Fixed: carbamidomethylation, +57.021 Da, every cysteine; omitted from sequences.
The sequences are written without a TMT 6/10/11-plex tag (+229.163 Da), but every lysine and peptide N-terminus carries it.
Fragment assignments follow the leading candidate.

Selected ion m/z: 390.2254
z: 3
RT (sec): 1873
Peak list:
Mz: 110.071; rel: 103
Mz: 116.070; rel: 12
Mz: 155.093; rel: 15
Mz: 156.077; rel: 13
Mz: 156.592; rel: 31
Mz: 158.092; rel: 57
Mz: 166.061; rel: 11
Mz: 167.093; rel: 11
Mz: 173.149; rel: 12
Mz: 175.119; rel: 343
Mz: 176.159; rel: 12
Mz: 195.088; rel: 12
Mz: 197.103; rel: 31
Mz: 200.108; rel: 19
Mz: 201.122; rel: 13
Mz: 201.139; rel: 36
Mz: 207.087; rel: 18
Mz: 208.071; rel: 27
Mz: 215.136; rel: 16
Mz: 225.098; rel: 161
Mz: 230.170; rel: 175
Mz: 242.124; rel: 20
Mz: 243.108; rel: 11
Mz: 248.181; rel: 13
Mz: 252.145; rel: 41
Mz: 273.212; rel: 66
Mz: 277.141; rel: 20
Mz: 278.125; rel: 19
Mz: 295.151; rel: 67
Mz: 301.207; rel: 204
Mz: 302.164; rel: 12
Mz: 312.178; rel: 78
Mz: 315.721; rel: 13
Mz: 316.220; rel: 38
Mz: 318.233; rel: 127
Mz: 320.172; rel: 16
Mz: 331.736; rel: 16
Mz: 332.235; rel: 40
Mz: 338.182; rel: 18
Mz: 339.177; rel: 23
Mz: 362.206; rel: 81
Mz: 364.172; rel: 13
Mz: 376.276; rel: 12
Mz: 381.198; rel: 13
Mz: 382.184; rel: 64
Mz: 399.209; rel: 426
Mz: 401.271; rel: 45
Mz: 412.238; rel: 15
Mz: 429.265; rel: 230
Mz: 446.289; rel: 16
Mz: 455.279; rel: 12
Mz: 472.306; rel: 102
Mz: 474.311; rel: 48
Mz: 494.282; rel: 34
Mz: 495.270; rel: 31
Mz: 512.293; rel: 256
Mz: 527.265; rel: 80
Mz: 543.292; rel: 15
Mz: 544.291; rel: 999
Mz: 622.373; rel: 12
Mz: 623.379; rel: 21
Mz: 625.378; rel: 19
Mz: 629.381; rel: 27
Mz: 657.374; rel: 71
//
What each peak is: y1+ +R at 175.119; y2+ +H at 312.178; y2++ at 156.592; y3+ +S at 399.209; y3++ at 200.108; y4+ +L at 512.293; y5+ +L at 625.378; b1+ +A at 301.207; b2+ +Q at 429.265; b3+ +D at 544.291; b4+ +L at 657.374; y1-NH3+ at 158.092; y2-NH3+ at 295.151; y3-H2O+ at 381.198; y3-NH3+ at 382.184; y4-H2O+ at 494.282; y4-NH3+ at 495.270; b2-NH3+ at 412.238; b3-NH3+ at 527.265; a1+ at 273.212; a2+ at 401.271; a4+ at 629.381; SH-CO internal at 197.103; LS internal at 201.122; SH-H2O internal at 207.087; SH internal at 225.098; LSH-H2O internal at 320.172; LSH internal at 338.182; immonium H at 110.071; intact tag at 230.170
Rank 1: AQDLLSHR (prob. 0.99)
Modified residues: only the fixed ones | Chemical formula: C47[13C]4H86N15[15N]O15 | Calculated mass: 1167.6563 Da | Cleavages seen: 7 of 7 | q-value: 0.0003 | Species: Mus musculus

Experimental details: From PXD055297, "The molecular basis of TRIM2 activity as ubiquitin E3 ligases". Organisms in this study: Homo sapiens and Mus musculus. Sample conditions: method: TMT isobaric labelling, high pH reversed-phase fractionation, nanoLC-MS/MS DDA; fraction: fraction 10. Proteolysis was carried out with trypsin. Fragmentation used: HCD.